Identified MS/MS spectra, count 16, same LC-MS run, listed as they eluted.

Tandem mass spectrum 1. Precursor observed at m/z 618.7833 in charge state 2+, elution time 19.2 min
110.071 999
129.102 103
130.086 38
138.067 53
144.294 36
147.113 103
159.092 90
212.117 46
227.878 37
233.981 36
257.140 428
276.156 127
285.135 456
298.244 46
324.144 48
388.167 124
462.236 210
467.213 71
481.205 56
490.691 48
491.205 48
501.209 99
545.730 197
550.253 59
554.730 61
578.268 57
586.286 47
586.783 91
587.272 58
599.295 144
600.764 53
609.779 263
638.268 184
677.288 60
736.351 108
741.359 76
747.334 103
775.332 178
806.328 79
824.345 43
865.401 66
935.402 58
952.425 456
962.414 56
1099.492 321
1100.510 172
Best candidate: HFSEHHWEK
P(correct): 99%
Chemical formula: C57H73N17O15
Precursor error: +3.9 ppm
Taxon: Rattus norvegicus
Measured neutral mass: 1235.552 Da
Stretches of unproven order: none
Ions assigned:
110.071  imm H
129.102  y(1)-H2O
130.086  y(1)-NH3
147.113  y(1)
159.092  imm W
257.140  a(2)
276.156  y(2)
285.135  b(2)
324.144  int(HW)
388.167  b(6)++
462.236  y(3)
481.205  b(7)++
501.209  b(4)
545.730  b(8)++
550.253  y(8)++
599.295  y(4)
609.779  precursor-H2O++
638.268  b(5)
736.351  y(5)
747.334  a(6)
775.332  b(6)
865.401  y(6)
935.402  y(7)-NH3
952.425  y(7)
1099.492  y(8)

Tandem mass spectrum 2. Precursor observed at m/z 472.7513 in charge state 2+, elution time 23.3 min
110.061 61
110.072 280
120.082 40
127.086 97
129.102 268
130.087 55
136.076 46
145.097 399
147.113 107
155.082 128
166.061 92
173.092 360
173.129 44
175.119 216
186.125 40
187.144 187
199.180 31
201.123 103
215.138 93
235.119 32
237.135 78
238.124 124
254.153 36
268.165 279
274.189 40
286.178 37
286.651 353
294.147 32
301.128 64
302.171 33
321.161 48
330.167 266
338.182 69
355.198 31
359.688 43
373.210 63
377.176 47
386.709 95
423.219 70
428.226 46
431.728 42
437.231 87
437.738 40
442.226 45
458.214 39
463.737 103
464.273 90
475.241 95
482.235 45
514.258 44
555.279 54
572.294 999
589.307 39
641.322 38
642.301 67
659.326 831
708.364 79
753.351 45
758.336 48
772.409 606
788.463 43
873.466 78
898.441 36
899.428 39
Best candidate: ATLSPHYR
P(correct): 99%
Chemical formula: C42H65N13O12
Precursor error: +0.5 ppm
Taxon: Rattus norvegicus
Measured neutral mass: 943.488 Da
Stretches of unproven order: none
Ions assigned:
110.072  imm H
136.076  imm Y
145.097  a(2)
155.082  b(2)-H2O
173.092  b(2)
173.129  int(LS-CO)
175.119  y(1)
187.144  int(TL-CO)
201.123  int(LS)
215.138  int(TL)
235.119  int(PH)
268.165  b(3)-H2O
286.178  b(3)
286.651  y(4)++
301.128  int(HY)
302.171  int(TLS)
330.167  y(5)++
338.182  y(2)
355.198  b(4)-H2O
373.210  b(4)
386.709  y(6)++
428.226  y(7)-H2O++
437.231  y(7)++
458.214  y(3)-NH3
475.241  y(3)
572.294  y(4)
589.307  b(6)-H2O
641.322  y(5)-H2O
642.301  y(5)-NH3
659.326  y(5)
772.409  y(6)
873.466  y(7)

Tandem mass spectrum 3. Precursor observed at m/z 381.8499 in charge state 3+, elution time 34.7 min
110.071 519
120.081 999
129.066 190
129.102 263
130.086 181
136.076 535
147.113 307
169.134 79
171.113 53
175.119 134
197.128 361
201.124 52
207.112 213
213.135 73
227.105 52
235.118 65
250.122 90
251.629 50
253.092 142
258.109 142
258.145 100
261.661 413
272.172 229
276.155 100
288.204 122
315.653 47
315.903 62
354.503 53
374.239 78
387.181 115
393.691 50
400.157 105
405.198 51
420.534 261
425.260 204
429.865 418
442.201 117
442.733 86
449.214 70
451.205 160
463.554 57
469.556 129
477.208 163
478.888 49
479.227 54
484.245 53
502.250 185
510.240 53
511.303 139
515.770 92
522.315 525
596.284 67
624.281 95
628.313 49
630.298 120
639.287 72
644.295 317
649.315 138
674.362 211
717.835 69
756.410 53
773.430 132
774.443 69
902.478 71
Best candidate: ELDHFPEEK
P(correct): 99%
Chemical formula: C51H74N12O18
Precursor error: +3.0 ppm
Measured neutral mass: 1142.528 Da
Stretches of unproven order: E1-L2
Ions assigned:
110.071  imm H
120.081  imm F
129.102  y(1)-H2O
130.086  y(1)-NH3
147.113  y(1)
251.629  y(4)++
258.145  y(2)-H2O
276.155  y(2)
393.691  y(6)++
400.157  int(DHF)
405.198  y(3)
442.201  y(7)-H2O++
451.205  y(7)++
477.208  b(4)-H2O
502.250  y(4)
624.281  b(5)-H2O
649.315  y(5)

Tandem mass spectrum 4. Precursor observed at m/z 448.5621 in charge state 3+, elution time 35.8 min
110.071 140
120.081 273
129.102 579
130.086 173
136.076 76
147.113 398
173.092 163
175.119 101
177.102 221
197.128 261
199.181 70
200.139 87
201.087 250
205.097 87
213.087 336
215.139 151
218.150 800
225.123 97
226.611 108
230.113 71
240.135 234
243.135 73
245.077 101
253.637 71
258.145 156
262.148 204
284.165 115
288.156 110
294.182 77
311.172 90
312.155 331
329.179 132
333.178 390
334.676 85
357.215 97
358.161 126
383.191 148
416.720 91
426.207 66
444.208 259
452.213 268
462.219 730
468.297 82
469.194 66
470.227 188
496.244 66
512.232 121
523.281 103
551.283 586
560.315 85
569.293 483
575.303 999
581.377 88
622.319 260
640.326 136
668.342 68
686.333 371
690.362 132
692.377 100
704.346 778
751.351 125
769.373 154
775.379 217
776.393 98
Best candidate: EKPDVAEIEDAK
P(correct): 99%
Chemical formula: C57H94N14O23
Precursor error: +2.1 ppm
Measured neutral mass: 1342.664 Da
Stretches of unproven order: E1-K2, P3-D4
Ions assigned:
129.102  y(1)-H2O
130.086  y(1)-NH3
147.113  y(1)
173.092  int(AE-CO)
200.139  y(2)-H2O
201.087  int(AE)
213.087  int(PD)
215.139  int(EI-CO)
218.150  y(2)
225.123  int(EI-H2O)
226.611  b(4)-H2O++
240.135  b(2)-H2O
243.135  int(EI)
245.077  int(ED)
258.145  b(2)
288.156  y(5)++
312.155  b(6)-NH3++
333.178  y(3)
358.161  int(IED)
383.191  int(PDVA)
444.208  y(4)-H2O
452.213  b(4)-H2O
462.219  y(4)
470.227  b(4)
512.232  int(PDVAE)
551.283  b(5)-H2O
569.293  b(5)
575.303  y(5)
622.319  b(6)-H2O
640.326  b(6)
686.333  y(6)-H2O
704.346  y(6)
769.373  b(7)
775.379  y(7)

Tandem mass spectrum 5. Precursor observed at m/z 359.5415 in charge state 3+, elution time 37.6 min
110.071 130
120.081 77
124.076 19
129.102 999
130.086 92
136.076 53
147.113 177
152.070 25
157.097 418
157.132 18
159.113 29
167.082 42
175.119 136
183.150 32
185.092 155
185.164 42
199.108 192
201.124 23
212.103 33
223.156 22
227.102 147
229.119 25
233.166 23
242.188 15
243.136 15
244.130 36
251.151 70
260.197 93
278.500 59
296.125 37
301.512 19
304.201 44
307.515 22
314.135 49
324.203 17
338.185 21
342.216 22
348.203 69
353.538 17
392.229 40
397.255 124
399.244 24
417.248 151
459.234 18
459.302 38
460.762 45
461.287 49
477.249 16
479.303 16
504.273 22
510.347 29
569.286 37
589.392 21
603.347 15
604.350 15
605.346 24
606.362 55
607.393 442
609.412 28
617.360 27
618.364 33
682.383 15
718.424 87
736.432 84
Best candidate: GVSPEPIHLK
P(correct): 99%
Chemical formula: C49H81N13O14
Precursor error: +0.1 ppm
Taxon: Rattus norvegicus
Measured neutral mass: 1075.603 Da
Stretches of unproven order: G1-V2, P6-I7
Ions assigned:
110.071  imm H
129.102  a(2)
130.086  y(1)-NH3
147.113  y(1)
157.097  b(2)
167.082  int(SP-H2O)
185.092  int(SP)
199.108  int(PE-CO)
223.156  int(IH-CO)
227.102  int(PE)
242.188  y(2)-H2O
244.130  b(3)
251.151  int(IH)
260.197  y(2)
278.500  y(7)+++
296.125  int(SPE-H2O)
304.201  y(5)++
314.135  int(SPE)
348.203  int(PIH)
353.538  precursor-H2O+++
397.255  y(3)
417.248  y(7)++
460.762  y(8)++
461.287  int(PIHL)
607.393  y(5)
718.424  y(6)-H2O
736.432  y(6)

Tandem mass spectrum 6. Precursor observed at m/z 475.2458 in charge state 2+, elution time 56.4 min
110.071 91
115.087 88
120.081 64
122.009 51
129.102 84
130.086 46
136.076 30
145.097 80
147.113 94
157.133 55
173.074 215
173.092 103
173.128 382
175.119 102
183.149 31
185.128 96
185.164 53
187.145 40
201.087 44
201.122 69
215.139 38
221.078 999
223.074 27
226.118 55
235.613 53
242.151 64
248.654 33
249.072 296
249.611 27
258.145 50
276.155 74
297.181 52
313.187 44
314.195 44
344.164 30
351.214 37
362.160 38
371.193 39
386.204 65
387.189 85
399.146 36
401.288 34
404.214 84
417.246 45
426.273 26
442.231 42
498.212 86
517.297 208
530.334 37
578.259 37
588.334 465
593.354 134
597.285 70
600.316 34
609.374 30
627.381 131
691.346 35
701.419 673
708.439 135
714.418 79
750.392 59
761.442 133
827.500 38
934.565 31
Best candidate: C(+45.99)VIALQEK
P(correct): 99%
Chemical formula: C40H72N10O12S2
Precursor error: -0.2 ppm
Taxon: Rattus norvegicus
Measured neutral mass: 948.477 Da
Stretches of unproven order: C1-V2
Ions assigned:
122.009  a(1)
129.102  y(1)-H2O
130.086  y(1)-NH3
147.113  y(1)
157.133  int(IA-CO)
185.128  int(IA)
221.078  a(2)
242.151  int(LQ)
249.072  b(2)
258.145  y(2)-H2O
276.155  y(2)
313.187  int(ALQ)
351.214  y(6)++
362.160  b(3)
371.193  int(LQE)
386.204  y(3)-H2O
387.189  y(3)-NH3
404.214  y(3)
426.273  int(IALQ)
442.231  int(ALQE)
517.297  y(4)
588.334  y(5)
701.419  y(6)
Another precursor seems to contribute: HNM(+15.99)VVISPILER (3+), giving y(1) 175.119, b(3) 399.146, y(3) 417.246, b(4) 498.212, b(5) 597.285, y(5) 627.381, y(6) 714.418, y(7) 827.500

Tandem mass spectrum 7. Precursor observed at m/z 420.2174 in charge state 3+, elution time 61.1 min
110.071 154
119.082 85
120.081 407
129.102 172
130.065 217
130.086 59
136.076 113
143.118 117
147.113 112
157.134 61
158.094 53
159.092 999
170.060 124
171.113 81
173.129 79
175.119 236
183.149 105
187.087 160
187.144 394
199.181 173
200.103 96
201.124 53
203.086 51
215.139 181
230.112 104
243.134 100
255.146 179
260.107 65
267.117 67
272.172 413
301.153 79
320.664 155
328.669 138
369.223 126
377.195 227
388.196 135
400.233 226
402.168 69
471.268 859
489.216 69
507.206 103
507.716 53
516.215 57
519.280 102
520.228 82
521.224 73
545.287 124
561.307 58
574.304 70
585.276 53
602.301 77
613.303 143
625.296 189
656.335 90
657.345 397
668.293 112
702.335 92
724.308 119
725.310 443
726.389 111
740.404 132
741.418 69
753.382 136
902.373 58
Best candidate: TQAMGLWAQPR
P(correct): 99%
Chemical formula: C55H87N17O15S
Precursor error: +1.2 ppm
Taxon: Rattus norvegicus
Measured neutral mass: 1257.630 Da
Stretches of unproven order: T1-Q2, M4-G5
Ions assigned:
158.094  y(1)-NH3
159.092  imm W
175.119  y(1)
230.112  b(2)
255.146  y(2)-NH3
260.107  int(AMG)
272.172  y(2)
301.153  b(3)
320.664  y(5)-NH3++
400.233  y(3)
471.268  y(4)
489.216  b(5)
574.304  a(6)
585.276  b(6)-NH3
602.301  b(6)
657.345  y(5)

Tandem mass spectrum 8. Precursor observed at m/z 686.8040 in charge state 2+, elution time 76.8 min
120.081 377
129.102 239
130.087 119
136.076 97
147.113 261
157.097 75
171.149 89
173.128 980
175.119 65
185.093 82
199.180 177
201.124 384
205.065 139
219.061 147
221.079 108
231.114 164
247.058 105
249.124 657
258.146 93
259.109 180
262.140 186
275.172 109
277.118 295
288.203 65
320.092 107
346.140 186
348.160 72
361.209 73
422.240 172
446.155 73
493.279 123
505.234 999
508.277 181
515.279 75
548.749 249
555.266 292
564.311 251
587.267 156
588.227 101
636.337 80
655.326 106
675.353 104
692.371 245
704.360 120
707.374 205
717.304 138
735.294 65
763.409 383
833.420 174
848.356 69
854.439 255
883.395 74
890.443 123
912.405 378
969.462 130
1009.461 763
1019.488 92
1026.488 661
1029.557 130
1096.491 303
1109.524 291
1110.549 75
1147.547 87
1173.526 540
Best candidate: EFSPC(+45.99)AQAAFQK
P(correct): 99%
Chemical formula: C60H89N15O18S2
Precursor error: -1.2 ppm
Taxon: Rattus norvegicus
Measured neutral mass: 1371.593 Da
Stretches of unproven order: E1-F2
Ions assigned:
120.081  imm F
129.102  y(1)-H2O
130.087  y(1)-NH3
147.113  y(1)
157.097  int(SP-CO)
185.093  int(SP)
219.061  int(PC(+45.99)-CO)
247.058  int(PC(+45.99))
249.124  a(2)
258.146  y(2)-NH3
259.109  b(2)-H2O
275.172  y(2)
277.118  b(2)
346.140  b(3)-H2O
422.240  y(3)
446.155  int(PC(+45.99)AQ)
493.279  y(4)
505.234  y(9)++
548.749  y(10)++
564.311  y(5)
588.227  int(PC(+45.99)AQAA)
692.371  y(6)
763.409  y(7)
912.405  y(8)
1009.461  y(9)
1096.491  y(10)
Another precursor seems to contribute: TVM(+15.99)GDFAQFVDK (2+), giving b(2) 201.124, y(2) 262.140, b(3) 348.160, y(3) 361.209, y(4) 508.277, y(5) 636.337, y(6) 707.374, y(7) 854.439, y(8) 969.462, y(9) 1026.488, y(10) 1173.526

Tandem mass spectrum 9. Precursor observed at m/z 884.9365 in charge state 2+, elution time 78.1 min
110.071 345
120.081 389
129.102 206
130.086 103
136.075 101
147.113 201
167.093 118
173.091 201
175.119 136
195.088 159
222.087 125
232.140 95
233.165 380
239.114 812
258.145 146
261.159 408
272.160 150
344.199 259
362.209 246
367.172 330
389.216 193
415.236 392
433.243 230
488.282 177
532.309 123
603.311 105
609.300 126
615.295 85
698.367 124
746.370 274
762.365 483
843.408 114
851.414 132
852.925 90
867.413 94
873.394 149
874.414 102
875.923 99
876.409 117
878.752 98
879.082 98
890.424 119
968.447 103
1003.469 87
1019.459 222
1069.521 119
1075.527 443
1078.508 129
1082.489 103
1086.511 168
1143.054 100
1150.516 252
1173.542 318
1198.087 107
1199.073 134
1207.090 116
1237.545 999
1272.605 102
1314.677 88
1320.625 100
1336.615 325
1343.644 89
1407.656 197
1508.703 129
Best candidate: FLTAVSMEQPEM(+15.99)LEK
P(correct): 90%
Chemical formula: C77H125N17O26S2
Precursor error: +9.1 ppm
Taxon: Rattus norvegicus
Measured neutral mass: 1767.858 Da
Stretches of unproven order: F1-L2, P10-E14
Ions assigned:
120.081  imm F
129.102  y(1)-H2O
130.086  y(1)-NH3
147.113  y(1)
173.091  int(TA)
233.165  a(2)
258.145  y(2)-H2O
261.159  b(2)
272.160  int(TAV)
344.199  b(3)-H2O
362.209  b(3)
415.236  b(4)-H2O
433.243  b(4)
532.309  b(5)
698.367  y(6)-CH4SO
762.365  y(6)
852.925  precursor-CH4SO++
873.394  y(7)-NH3
875.923  precursor-H2O++
876.409  precursor-NH3++
890.424  y(7)
1019.459  y(8)
1086.511  b(10)-H2O
1150.516  y(9)
1173.542  y(10)-CH4SO
1237.545  y(10)
1272.605  y(11)-CH4SO
1336.615  y(11)
1343.644  y(12)-CH4SO
1407.656  y(12)
1508.703  y(13)

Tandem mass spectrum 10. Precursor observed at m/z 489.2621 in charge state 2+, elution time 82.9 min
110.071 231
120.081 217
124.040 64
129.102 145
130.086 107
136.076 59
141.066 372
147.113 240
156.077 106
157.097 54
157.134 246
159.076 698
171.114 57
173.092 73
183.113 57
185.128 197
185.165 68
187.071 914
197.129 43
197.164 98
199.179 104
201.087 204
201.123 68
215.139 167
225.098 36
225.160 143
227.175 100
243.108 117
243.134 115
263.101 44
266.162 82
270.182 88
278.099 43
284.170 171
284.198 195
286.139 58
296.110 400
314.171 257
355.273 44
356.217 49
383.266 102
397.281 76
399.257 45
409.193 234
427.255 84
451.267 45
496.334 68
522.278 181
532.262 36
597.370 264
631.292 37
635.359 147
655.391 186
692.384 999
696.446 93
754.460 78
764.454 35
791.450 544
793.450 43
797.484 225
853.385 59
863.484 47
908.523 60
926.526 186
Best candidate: GEVGLLIC(+45.99)K
P(correct): 99%
Chemical formula: C42H76N10O12S2
Precursor error: +1.1 ppm
Measured neutral mass: 976.510 Da
Stretches of unproven order: G1-E2
Ions assigned:
129.102  y(1)-H2O
130.086  y(1)-NH3
147.113  y(1)
157.097  int(VG)
159.076  a(2)
171.114  int(GL)
187.071  b(2)
199.179  int(LL-CO)
227.175  int(LL)
270.182  int(VGL)
278.099  y(2)-H2O
284.198  int(GLL)
286.139  b(3)
296.110  y(2)
383.266  int(VGLL)
397.281  int(GLLI)
409.193  y(3)
522.278  y(4)
635.359  y(5)
692.384  y(6)
791.450  y(7)

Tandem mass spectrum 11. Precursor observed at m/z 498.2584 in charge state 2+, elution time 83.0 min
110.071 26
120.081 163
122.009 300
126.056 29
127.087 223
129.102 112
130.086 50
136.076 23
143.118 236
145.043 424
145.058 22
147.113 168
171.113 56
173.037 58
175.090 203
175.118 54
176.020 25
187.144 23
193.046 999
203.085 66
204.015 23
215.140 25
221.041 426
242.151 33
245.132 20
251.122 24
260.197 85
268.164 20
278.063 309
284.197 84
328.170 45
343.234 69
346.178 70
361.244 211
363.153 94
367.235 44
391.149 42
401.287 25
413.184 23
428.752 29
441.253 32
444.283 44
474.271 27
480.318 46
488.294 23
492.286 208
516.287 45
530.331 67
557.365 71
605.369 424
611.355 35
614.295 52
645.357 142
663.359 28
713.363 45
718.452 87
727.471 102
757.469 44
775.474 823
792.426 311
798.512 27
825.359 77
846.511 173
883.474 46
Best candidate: C(+45.99)AGLLMTLK
P(correct): 99%
Chemical formula: C42H78N10O11S3
Precursor error: +0.9 ppm
Taxon: Rattus norvegicus
Measured neutral mass: 994.502 Da
Stretches of unproven order: none
Ions assigned:
122.009  a(1)
129.102  y(1)-H2O
130.086  y(1)-NH3
143.118  int(GL-CO)
147.113  y(1)
171.113  int(GL)
187.144  int(TL-CO)
193.046  a(2)
215.140  int(TL)
221.041  b(2)
242.151  int(AGL)
245.132  int(LM)
260.197  y(2)
278.063  b(3)
284.197  int(GLL)
328.170  int(LMT-H2O)
343.234  y(3)-H2O
346.178  int(LMT)
361.244  y(3)
363.153  a(4)
391.149  b(4)
474.271  y(4)-H2O
492.286  y(4)
605.369  y(5)
718.452  y(6)
757.469  y(7)-H2O
775.474  y(7)
846.511  y(8)

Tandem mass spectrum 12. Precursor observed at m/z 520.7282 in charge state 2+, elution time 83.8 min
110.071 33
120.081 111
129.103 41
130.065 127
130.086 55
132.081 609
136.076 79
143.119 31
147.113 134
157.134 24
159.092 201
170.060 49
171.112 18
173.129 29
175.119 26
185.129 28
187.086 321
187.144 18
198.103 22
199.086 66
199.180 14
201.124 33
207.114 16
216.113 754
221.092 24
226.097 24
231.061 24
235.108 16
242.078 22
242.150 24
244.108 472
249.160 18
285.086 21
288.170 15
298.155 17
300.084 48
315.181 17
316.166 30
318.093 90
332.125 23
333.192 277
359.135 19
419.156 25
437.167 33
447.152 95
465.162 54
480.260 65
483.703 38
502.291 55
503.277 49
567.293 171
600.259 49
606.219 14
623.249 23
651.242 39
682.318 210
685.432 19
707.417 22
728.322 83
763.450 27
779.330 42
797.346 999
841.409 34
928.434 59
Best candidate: GWDDSFWK
P(correct): 99%
Chemical formula: C50H61N11O14
Precursor error: +1.8 ppm
Taxon: Rattus norvegicus
Measured neutral mass: 1039.442 Da
Stretches of unproven order: G1-W2
Ions assigned:
120.081  imm F
129.103  y(1)-H2O
130.086  y(1)-NH3
147.113  y(1)
159.092  imm W
207.114  int(SF-CO)
216.113  a(2)
226.097  b(2)-H2O
231.061  int(DD)
235.108  int(SF)
244.108  b(2)
300.084  int(DDS-H2O)
315.181  y(2)-H2O
316.166  y(2)-NH3
318.093  int(DDS)
333.192  y(2)
359.135  b(3)
465.162  int(DDSF)
480.260  y(3)
483.703  y(7)-NH3++
567.293  y(4)
682.318  y(5)
779.330  y(6)-H2O
797.346  y(6)

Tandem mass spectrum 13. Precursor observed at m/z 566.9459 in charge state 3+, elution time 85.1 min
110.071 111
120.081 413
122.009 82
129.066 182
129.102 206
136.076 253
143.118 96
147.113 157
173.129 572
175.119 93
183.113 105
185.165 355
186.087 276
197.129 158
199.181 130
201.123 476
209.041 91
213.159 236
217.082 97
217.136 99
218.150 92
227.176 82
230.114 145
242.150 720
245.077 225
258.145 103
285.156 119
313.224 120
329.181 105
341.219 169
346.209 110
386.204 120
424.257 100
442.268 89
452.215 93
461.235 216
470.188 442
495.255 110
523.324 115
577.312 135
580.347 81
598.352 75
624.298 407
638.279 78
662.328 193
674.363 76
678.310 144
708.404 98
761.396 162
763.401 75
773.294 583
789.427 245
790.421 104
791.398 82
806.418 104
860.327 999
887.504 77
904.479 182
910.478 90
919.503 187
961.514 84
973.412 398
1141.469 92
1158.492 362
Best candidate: GALVTVGQLSC(+45.99)YDQAK
P(correct): 99%
Chemical formula: C72H119N19O24S2
Precursor error: +2.5 ppm
Taxon: Rattus norvegicus
Measured neutral mass: 1697.816 Da
Stretches of unproven order: G1-A2
Ions assigned:
129.066  b(2)
129.102  y(1)-H2O
136.076  imm Y
147.113  y(1)
185.165  int(LV-CO)
186.087  int(GQ)
201.123  y(2)-NH3
213.159  int(LV)
218.150  y(2)
242.150  b(3)
258.145  int(TVG)
285.156  int(VGQ)
313.224  a(4)
329.181  y(3)-NH3
341.219  b(4)
346.209  y(3)
386.204  int(TVGQ)
424.257  b(5)-H2O
442.268  b(5)
461.235  y(4)
523.324  b(6)-H2O
580.347  b(7)-H2O
598.352  b(7)
624.298  y(5)
708.404  b(8)-H2O
773.294  y(6)
860.327  y(7)
973.412  y(8)
1141.469  y(10)-NH3
1158.492  y(10)

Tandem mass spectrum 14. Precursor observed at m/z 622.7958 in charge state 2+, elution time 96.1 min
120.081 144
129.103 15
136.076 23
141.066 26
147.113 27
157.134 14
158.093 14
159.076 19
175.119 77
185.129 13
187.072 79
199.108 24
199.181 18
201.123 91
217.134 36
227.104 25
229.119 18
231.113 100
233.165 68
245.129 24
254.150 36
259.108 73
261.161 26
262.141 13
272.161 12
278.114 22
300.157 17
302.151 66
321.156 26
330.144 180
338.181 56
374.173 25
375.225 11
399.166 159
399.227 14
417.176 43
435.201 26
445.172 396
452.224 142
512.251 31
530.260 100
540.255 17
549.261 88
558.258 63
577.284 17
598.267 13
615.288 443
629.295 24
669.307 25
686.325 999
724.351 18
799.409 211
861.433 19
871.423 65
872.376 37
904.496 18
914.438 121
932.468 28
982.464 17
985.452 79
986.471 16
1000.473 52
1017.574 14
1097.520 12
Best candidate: FPEFFSDLDK
P(correct): 90%
Chemical formula: C60H81N11O18
Precursor error: +0.8 ppm
Measured neutral mass: 1243.577 Da
Stretches of unproven order: S6-D7
Ions assigned:
120.081  imm F
129.103  y(1)-H2O
147.113  y(1)
217.134  a(2)
245.129  b(2)
262.141  y(2)
374.173  b(3)
375.225  y(3)
540.255  y(9)-H2O++
549.261  y(9)++
577.284  y(5)
724.351  y(6)
871.423  y(7)
982.464  y(8)-H2O
1000.473  y(8)
1097.520  y(9)

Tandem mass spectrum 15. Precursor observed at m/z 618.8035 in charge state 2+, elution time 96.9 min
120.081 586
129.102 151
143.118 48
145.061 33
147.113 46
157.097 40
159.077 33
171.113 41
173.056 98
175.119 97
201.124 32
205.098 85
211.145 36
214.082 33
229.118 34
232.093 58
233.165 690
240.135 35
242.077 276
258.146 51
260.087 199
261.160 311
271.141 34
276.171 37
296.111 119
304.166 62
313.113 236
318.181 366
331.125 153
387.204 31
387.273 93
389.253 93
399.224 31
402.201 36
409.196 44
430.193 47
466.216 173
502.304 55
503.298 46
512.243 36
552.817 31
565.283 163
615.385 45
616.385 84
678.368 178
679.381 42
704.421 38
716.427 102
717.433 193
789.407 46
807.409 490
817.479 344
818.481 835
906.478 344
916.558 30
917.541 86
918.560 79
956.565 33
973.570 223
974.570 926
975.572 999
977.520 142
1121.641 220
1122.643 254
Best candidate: DGSAVEIVGLC(+45.99)K
P(correct): 99%
Chemical formula: C51H89N13O18S2
Precursor error: +2.8 ppm
Taxon: Rattus norvegicus
Measured neutral mass: 1235.592 Da
Stretches of unproven order: D1-G2
Ions assigned:
129.102  y(1)-H2O
145.061  a(2)
147.113  y(1)
173.056  b(2)
232.093  a(3)
240.135  int(SAV-H2O)
242.077  b(3)-H2O
258.146  int(SAV)
260.087  b(3)
296.111  y(2)
313.113  b(4)-H2O
331.125  b(4)
399.224  int(EIVG)
402.201  a(5)
409.196  y(3)
430.193  b(5)
466.216  y(4)
565.283  y(5)
678.368  y(6)
789.407  y(7)-H2O
807.409  y(7)
906.478  y(8)
977.520  y(9)
Another precursor seems to contribute: IFGVTTLDIVR (2+), giving y(1) 175.119, b(2) 261.160, b(3) 318.181, y(3) 387.273, y(5) 615.385, y(6) 716.427, y(7) 817.479, y(9) 973.570

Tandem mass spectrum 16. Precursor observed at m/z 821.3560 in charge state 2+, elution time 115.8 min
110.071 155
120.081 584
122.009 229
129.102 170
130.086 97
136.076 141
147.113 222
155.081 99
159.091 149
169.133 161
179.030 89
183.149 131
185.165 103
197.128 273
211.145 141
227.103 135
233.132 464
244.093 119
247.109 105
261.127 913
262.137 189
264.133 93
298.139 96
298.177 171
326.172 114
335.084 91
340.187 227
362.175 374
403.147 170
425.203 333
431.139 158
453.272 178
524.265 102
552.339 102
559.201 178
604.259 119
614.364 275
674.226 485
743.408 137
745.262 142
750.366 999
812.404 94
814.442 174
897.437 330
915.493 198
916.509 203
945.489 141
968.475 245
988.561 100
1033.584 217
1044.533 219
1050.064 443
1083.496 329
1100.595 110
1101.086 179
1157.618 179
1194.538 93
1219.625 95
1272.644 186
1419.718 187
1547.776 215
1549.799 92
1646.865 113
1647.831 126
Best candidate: (-17.03)-QLGC(+45.99)QDAFPEVYDK
P(correct): 99%
Chemical formula: C72H104N16O24S2
Precursor error: +7.5 ppm
Taxon: Rattus norvegicus
Measured neutral mass: 1640.697 Da
Stretches of unproven order: Q1-C4, P9-E10
Ions assigned:
120.081  imm F
129.102  y(1)-H2O
130.086  y(1)-NH3
136.076  imm Y
147.113  y(1)
197.128  a(2)
262.137  y(2)
264.133  b(3)-H2O
326.172  int(PEV)
335.084  int(GC(+45.99)Q)
403.147  a(4)
425.203  y(3)
431.139  b(4)
524.265  y(4)
559.201  b(5)
604.259  int(PEVYD)
674.226  b(6)
745.262  b(7)
750.366  y(6)
897.437  y(7)
968.475  y(8)
1083.496  y(9)
1194.538  y(10)-NH3

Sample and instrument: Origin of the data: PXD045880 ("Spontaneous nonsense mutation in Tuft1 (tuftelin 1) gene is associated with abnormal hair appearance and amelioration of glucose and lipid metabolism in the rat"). Sample origin: Rattus norvegicus. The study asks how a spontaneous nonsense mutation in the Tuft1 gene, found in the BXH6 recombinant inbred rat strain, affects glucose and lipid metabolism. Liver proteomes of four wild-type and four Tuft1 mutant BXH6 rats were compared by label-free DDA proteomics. Sample conditions: strain: BXH6 recombinant inbred; material: liver; genotype: wild type. Digestion of the proteins employed trypsin. MS instrument: Orbitrap Exploris 480 | fragmentation: HCD.